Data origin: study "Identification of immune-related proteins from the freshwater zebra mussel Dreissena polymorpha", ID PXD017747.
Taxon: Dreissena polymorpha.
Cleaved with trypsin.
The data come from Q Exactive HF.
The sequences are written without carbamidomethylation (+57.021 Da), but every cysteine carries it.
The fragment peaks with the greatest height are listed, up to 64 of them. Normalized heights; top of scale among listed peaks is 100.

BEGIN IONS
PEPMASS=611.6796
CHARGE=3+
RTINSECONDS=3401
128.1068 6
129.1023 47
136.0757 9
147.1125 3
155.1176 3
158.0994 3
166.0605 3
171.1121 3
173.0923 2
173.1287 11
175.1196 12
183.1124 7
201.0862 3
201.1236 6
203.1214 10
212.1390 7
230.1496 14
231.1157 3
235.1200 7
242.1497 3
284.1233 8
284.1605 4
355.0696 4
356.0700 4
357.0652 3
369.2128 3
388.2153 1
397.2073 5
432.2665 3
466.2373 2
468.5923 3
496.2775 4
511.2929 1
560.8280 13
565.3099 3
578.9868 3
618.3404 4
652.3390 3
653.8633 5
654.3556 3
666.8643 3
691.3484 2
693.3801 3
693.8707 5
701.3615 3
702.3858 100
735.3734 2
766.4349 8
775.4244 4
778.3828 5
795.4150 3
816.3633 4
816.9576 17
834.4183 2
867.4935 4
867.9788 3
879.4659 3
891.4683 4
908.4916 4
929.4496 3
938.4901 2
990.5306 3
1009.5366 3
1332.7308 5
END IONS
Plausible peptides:
1. VTTKPADIVISFETRR (confident)
Formula: C81H137N23O25; Theoretical neutral mass: 1832.0156 Da; Mass error: +0.7 ppm; Explained intensity: 60%; Bond coverage: 11 of 15; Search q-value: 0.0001; From protein: Peptidase metallopeptidase domain-containing protein (DPMN_064345, A0A9D4CDF6); Residues: 173-188; Precursor neutral mass: 1832.017 Da; Order not shown by the fragments: I8-V9, S11-E13, T14-R15
Assigned peaks:
173.1287,a2
175.1196,y1
183.1124,b2-H2O
201.1236,b2
212.1390,internal TK-H2O
230.1496,internal TK
284.1233,internal PAD
284.1605,b3-H2O
397.2073,internal PADI
432.2665,y3
496.2775,internal PADIV
511.2929,y13(3+)
560.8280,y9(2+)
618.3404,y10(2+)
653.8633,y11(2+)
691.3484,y5-NH3
693.3801,y12-H2O(2+)
693.8707,y12-NH3(2+)
702.3858,y12(2+)
766.4349,y13(2+)
778.3828,y6-NH3
795.4150,y6
816.9576,y14(2+)
867.4935,y15(2+)
891.4683,y7-NH3
908.4916,y7
990.5306,y8-NH3